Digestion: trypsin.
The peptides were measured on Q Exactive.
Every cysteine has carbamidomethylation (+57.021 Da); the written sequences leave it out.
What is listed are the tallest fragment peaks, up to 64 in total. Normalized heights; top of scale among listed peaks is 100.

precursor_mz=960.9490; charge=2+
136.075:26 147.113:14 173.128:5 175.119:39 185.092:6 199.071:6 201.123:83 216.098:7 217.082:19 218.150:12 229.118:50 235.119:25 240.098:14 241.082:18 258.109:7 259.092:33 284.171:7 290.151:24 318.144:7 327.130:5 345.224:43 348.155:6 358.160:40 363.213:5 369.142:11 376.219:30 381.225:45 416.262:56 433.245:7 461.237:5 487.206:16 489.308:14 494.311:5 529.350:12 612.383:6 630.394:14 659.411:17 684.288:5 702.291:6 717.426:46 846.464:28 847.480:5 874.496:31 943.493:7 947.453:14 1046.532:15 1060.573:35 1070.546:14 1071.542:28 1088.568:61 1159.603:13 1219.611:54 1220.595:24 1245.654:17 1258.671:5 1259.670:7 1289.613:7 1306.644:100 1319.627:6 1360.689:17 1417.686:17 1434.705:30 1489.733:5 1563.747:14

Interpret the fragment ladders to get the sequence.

Precursor: m/z 960.9490; charge: 2+; neutral mass: 1919.883 Da.

y series from the C-terminal end, starting value H2O + H+ (19.018):
y1 175.119: +156.101 = R
y3 345.224: +170.105 = a gap that may be A + V, or G + L/I (this step gives no order)
y4 416.262: +71.038 = A
y5 529.350: +113.088 = L/I
y6 630.394: +101.044 = T
y7 717.426: +87.032 = S
y8 846.464: +129.038 = E
y10 1088.568: +242.104 = a gap that may be N + Q (this step gives no order)
y11 1219.611: +131.043 = M
y12 1306.644: +87.033 = S
y13 1434.705: +128.061 = Q
y14 1563.747: +129.042 = E
End of the y ladder to MH+: 357.14 = unidentified residues

Series: b; read from: N-terminus; start: a proton (1.007):
b2 229.118: +228.111 = a gap that may be D + L/I, or E + V, or M + P (this step gives no order)
b3 358.160: +129.042 = E
b4 487.206: +129.046 = E
b6 702.291: +215.085 = a gap that may be N + T, or Q + S (this step gives no order)

Together the steps give <228.111>EEQSM<242.104>ESTLA<170.105>R, with each open stretch written as its mass. Leu and Ile weigh the same, so both are written L.

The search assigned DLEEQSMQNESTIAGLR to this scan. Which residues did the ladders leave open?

- DL: calculated 228.111, observed 228.111
- QN: calculated 242.102, observed 242.104
- GL: calculated 170.106, observed 170.105
Whole peptide: calculated 1919.889 Da, measured 1919.883.

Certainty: 0.99
Marked peaks:
175.12,y1
199.07,ES-H2O internal
201.12,a2
216.10,QS internal
217.08,ES internal
229.12,b2
240.10,EQ-H2O internal
241.08,EE-H2O internal
258.11,EQ internal
259.09,EE internal
345.22,y3
358.16,b3
416.26,y4
487.21,b4
529.35,y5
612.38,y6-H2O
630.39,y6
684.29,b6-H2O
702.29,b6
717.43,y7
846.46,y8
943.49,y9-NH3
1070.55,y10-H2O
1071.54,y10-NH3
1088.57,y10
1219.61,y11
1289.61,y12-NH3
1306.64,y12
1417.69,y13-NH3
1434.71,y13
1563.75,y14